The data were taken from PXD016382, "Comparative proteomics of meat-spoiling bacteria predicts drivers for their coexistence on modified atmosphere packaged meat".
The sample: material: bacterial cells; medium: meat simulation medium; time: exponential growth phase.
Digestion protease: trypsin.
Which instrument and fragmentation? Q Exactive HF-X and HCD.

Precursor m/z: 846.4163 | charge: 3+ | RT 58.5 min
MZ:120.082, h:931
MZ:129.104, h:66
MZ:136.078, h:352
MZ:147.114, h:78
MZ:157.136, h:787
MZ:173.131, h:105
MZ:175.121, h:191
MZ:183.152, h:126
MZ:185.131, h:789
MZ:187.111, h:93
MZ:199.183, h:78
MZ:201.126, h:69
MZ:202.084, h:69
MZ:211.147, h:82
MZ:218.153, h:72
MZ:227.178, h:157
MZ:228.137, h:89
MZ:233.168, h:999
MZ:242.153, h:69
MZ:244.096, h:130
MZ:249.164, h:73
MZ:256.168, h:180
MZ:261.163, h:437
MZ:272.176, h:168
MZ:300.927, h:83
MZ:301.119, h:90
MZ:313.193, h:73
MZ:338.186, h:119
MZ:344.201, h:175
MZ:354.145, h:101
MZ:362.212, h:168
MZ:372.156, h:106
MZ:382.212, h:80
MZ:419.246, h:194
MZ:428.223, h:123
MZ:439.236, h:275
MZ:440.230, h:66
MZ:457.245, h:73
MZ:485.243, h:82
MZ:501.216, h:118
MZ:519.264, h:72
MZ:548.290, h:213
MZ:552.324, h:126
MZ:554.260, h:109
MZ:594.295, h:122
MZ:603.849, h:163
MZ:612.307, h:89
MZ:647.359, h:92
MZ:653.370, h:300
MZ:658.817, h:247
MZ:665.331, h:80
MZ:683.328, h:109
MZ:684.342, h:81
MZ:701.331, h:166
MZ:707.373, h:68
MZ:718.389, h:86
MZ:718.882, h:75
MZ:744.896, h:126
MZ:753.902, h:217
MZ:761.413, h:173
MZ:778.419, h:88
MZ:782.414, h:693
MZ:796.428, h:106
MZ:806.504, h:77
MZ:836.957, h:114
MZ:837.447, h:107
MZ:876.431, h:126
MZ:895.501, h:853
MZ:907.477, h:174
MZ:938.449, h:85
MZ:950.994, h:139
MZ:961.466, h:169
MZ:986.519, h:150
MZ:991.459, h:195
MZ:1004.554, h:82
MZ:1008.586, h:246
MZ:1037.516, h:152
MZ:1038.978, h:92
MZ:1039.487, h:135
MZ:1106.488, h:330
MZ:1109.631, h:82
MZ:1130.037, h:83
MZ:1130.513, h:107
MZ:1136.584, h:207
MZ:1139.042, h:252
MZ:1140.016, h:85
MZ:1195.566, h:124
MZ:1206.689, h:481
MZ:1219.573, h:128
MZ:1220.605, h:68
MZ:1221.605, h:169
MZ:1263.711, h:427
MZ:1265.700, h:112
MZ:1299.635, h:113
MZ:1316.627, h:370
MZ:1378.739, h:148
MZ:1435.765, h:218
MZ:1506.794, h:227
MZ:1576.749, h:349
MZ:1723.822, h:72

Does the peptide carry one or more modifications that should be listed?
Yes. What should be reported: deamidation on N6.

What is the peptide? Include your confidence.
FLTVTN(+0.98)HFPYPLDDDNVEFPR, 95%

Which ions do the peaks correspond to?
120.082	immonium F
136.078	immonium Y
175.121	y(1)
233.168	a(2)
261.163	b(2)
272.176	y(2)
344.201	b(3)-H2O
354.145	int(TN(+0.98)H)
362.212	b(3)
419.246	y(3)
501.216	int(TN(+0.98)HF)
548.290	y(4)
647.359	y(5)
658.817	y(11)++
707.373	b(12)-H2O++
876.431	y(7)
991.459	y(8)
1038.978	y(17)++
1039.487	y(17)++ isotope
1106.488	y(9)
1130.037	y(19)-H2O++
1139.042	y(19)++
1219.573	y(10)
1221.605	b(10)
1316.627	y(11)
1576.749	y(13)
1723.822	y(14)